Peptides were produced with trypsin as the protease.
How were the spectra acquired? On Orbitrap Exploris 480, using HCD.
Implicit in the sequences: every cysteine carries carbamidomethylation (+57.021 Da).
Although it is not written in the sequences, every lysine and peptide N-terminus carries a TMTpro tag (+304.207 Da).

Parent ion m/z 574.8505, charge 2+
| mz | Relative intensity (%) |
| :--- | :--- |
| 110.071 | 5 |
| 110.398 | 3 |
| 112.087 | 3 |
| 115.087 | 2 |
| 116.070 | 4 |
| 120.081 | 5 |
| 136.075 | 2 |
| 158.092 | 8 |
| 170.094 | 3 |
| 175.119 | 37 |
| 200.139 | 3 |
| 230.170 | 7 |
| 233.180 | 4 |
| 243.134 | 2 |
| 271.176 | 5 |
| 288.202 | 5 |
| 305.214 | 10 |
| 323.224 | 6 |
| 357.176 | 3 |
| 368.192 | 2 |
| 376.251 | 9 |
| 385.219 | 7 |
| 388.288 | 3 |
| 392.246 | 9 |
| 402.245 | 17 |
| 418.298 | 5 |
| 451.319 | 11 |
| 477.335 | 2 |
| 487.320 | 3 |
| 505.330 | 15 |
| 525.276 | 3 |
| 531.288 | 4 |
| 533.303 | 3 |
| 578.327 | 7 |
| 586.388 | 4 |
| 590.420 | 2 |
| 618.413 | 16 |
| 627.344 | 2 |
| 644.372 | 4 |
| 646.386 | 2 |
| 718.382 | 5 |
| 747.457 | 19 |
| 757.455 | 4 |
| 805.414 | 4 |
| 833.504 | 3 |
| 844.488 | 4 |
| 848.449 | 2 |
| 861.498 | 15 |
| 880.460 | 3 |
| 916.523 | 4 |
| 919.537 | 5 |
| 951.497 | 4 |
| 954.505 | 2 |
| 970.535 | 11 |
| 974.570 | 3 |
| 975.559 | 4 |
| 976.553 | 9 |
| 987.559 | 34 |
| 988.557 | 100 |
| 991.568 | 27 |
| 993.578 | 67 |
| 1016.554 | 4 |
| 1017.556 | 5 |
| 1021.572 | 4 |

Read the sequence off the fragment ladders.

Precursor (2+) at m/z 574.8505: neutral mass 1147.686 Da.

y series, reading in from the C-terminus, initial value water plus a proton (19.018):
y1 175.119: +156.101 = R
y2 288.202: +113.083 = L/I
y3 402.245: +114.043 = N
y4 531.288: +129.043 = E
y5 644.372: +113.084 = L/I
y6 757.455: +113.083 = L/I
The last y ion falls 391.24 short of MH+, which corresponds to S with the terminal +304.21

b series, reading in from the N-terminus, initial value a proton (1.007):
b1 392.246: +391.239 = S with the terminal +304.21
b2 505.330: +113.084 = L/I
b3 618.413: +113.083 = L/I
b4 747.457: +129.044 = E
b5 861.498: +114.041 = N
Difference between MH+ less water and the last b ion: 269.19 = a gap that may be L/I + R (this step gives no order)

The peptide SILENLR is the match, with a theoretical mass of 1147.689 Da. The ladders do not distinguish L from I.

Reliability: 0.99
Assignments: 175.119 is y1, 747.457 is b4, 402.245 is y3, 618.413 is b3, 861.498 is b5, 505.330 is b2, 305.214 is intact tag, 392.246 is b1, 158.092 is y1-17, 385.219 is y3-17, 271.176 is y2-17, 288.202 is y2, 644.372 is y5, 757.455 is y6, 531.288 is y4, 357.176 is LEN internal, 112.087 is imm R-17, 487.320 is b2-18, 833.504 is a5, 627.344 is y5-17, 590.420 is a3, 477.335 is a2